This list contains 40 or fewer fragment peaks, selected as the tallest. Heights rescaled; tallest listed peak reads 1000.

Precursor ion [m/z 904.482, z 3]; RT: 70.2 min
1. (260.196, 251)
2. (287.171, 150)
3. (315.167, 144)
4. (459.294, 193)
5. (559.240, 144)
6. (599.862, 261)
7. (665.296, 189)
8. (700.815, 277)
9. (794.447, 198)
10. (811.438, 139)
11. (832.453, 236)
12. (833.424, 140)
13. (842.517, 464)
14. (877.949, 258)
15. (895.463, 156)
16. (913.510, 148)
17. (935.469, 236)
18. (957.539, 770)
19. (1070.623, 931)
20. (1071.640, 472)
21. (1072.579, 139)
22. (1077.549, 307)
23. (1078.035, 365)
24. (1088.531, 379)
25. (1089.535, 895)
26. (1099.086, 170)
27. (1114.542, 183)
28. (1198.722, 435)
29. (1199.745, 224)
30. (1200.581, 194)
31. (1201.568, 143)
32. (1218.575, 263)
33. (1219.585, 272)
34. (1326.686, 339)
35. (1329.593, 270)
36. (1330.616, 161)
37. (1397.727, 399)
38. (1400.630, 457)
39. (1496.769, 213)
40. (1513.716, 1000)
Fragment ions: 260.20 [y2] | 459.29 [y4] | 842.52 [y8] | 957.54 [y9] | 1070.62 [y10] | 1198.72 [y11] | 599.86 [y11^2] | 832.45 [y22^3] | 559.24 [b5] | 1329.59 [b11] | 665.30 [b11^2] | 1400.63 [b12] | 700.82 [b12^2] | 1513.72 [b13] | 877.95 [b15^2] | 935.47 [b16^2] | 1077.55 [b19^2]
Interpretation: TDDQVVQREEEAIKIDGLNVAQIK
Match confidence: strong
Close rivals: none
Mods: none
Chemical formula: C115H195N33O42
Monoisotopic mass: 2710.4137 Da
Matched intensity: 53%
Bond coverage: 11 of 23
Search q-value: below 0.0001
Protein match: Heat shock protein 83 (100114164, A0A7M7G1R4)

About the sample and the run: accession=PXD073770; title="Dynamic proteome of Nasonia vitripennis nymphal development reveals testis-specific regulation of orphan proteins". The sample under study is from Nasonia vitripennis. Digestion of the proteins employed trypsin. Measurements were performed with Q Exactive HF as the instrument.